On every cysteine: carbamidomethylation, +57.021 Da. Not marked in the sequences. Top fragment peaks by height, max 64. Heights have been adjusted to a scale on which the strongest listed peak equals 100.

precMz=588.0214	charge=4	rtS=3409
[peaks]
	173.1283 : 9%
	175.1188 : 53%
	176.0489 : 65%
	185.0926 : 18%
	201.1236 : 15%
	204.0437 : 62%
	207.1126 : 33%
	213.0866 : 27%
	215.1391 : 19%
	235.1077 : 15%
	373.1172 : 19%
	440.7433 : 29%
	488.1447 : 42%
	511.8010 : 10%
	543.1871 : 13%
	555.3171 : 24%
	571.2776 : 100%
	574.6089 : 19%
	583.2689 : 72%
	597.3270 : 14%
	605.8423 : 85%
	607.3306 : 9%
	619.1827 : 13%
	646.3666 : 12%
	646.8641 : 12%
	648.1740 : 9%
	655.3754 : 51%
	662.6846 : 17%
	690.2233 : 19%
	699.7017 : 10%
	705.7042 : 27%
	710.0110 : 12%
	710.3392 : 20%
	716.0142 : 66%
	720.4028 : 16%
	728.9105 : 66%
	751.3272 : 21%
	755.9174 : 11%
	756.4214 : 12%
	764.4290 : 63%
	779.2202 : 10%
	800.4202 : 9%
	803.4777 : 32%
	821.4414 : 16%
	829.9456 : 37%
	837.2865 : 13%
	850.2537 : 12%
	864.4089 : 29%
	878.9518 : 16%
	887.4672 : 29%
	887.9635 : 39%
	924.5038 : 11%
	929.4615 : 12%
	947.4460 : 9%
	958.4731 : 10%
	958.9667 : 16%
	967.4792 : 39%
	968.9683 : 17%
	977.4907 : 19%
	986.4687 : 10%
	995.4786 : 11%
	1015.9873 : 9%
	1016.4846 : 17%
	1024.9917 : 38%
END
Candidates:
1. (+43.01)-CPDCDMAFVTSGELVRHRR: very strong
Modified residues: carbamylation on the N-terminus
Chemical formula: C95H153N33O31S3
Monoisotopic mass: 2348.0572 Da
Bonds covered: 12 of 18
Protein: Transcriptional repressor CTCF (CTCF, P49711)
Location: 324-342
Species: Homo sapiens
Ions assigned:
- 173.1283: VT-CO internal
- 175.1188: y_1
- 176.0489: a_1
- 185.0926: PD-CO internal
- 201.1236: VT internal
- 204.0437: b_1
- 213.0866: PD internal
- 373.1172: PDC internal
- 488.1447: PDCD internal
- 511.8010: y_8++
- 555.3171: y_9++
- 597.3270: y_10-NH3++
- 605.8423: y_10++
- 619.1827: PDCDM internal
- 646.3666: y_11-H2O++
- 646.8641: y_11-NH3++
- 655.3754: y_11++
- 690.2233: PDCDMA internal
- 716.0142: y_18+++
- 720.4028: y_12-NH3++
- 728.9105: y_12++
- 755.9174: y_13-NH3++
- 756.4214: y_13-NH3++ 13C
- 764.4290: y_13++
- 821.4414: y_14-NH3++
- 829.9456: y_14++
- 878.9518: y_15-NH3++
- 887.4672: y_15++
- 887.9635: y_15++ 13C
- 958.4731: y_16-H2O++
- 958.9667: y_16-NH3++
- 967.4792: y_16++
- 1015.9873: y_17-H2O++
- 1016.4846: y_17-NH3++
- 1024.9917: y_17++

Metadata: organism=Homo sapiens. Conditions of this sample: strain: U2OS; treatment: hydroxyurea; time: 2 h; extract: His10-SUMO-2 conjugate purification (denaturing). Protein cleavage by trypsin. Fragment ions were generated by HCD.